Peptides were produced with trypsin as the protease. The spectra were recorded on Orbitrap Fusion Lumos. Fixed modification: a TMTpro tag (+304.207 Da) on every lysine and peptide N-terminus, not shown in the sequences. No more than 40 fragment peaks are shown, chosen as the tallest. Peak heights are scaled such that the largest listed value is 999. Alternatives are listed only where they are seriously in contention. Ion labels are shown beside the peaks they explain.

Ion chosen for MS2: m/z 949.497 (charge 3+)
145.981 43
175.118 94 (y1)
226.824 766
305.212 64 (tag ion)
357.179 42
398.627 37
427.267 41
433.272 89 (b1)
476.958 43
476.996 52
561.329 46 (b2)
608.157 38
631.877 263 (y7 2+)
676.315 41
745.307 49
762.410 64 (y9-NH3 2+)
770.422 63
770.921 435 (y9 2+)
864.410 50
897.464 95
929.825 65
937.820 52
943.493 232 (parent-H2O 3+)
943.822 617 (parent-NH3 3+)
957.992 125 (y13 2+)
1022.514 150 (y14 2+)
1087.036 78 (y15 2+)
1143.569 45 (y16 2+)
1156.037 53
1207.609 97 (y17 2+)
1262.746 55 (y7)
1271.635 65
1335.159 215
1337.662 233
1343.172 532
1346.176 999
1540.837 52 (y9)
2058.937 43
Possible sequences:
1. QQIEEATSDYDREKLQER - 90%
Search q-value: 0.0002